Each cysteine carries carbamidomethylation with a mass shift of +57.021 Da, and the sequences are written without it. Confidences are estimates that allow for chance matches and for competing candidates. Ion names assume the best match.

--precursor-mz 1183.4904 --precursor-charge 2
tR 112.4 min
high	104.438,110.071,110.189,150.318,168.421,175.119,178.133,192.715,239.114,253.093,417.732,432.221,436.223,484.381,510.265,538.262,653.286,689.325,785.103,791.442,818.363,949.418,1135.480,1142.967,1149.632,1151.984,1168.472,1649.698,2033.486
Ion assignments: 110.071 = imm H | 175.119 = y1 | 239.114 = internal-TH | 253.093 = internal-HD | 432.221 = y3 | 510.265 = a5 | 538.262 = b5 | 653.286 = b6 | 689.325 = y5 | 818.363 = y6 | 949.418 = y7 | 1135.480 = y8 | 1649.698 = y14-64
Call: LGETHDGSATM(ox)DWMEQEQER
Match confidence: highly likely, 90%
Alternatives: none
Modified residues: oxidation on M11; Bond coverage: 8 of 19; Species: Bordetella bronchiseptica; Observed mass: 2364.966 Da; Order taken from the database: L1-H5, G7-D12, Q16-E17, Q18-E19

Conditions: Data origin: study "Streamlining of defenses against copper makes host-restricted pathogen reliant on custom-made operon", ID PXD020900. The sample was sourced from Bordetella bronchiseptica. French press lysis; ultracentrifugation into soluble and insoluble fractions; short SDS-PAGE stacking, one gel slice per sample, in-gel trypsin digestion; nanoLC C18 500 mm, 170 min gradient; Q Exactive HCD top-15 DDA. The sample: material: cells; medium: Stainer-Scholte medium. The digest was prepared with trypsin. Measurements were performed with Q Exactive as the instrument.